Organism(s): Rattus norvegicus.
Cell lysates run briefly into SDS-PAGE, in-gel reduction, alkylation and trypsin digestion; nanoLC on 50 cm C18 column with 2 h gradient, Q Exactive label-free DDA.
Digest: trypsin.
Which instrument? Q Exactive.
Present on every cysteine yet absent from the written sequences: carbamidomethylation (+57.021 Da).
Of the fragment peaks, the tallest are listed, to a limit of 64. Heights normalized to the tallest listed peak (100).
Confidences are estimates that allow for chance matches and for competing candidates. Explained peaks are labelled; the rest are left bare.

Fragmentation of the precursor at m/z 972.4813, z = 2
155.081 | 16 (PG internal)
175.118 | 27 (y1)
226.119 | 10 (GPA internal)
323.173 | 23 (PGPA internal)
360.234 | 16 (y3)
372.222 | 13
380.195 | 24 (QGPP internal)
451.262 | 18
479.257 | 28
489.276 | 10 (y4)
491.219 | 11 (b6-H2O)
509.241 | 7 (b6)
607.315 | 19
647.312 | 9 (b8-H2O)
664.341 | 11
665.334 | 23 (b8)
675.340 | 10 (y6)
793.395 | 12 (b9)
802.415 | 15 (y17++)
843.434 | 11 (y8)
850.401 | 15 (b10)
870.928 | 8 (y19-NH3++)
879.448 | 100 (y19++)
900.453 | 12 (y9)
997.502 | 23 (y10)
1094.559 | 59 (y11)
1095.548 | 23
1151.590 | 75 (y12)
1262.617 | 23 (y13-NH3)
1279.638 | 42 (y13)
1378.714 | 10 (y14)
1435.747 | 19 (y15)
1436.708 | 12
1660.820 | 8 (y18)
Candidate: GEPGPAGVQGPPGPAGEEGKR 0.99
PTMs: none
Error: -0.9 ppm
Intensity explained: 83%
Bonds covered: 15 of 20
Species: Rattus norvegicus
Order not fixed by the main ion series: G1-E2, P5-A6, P14-A15, G16-E17, G19-K20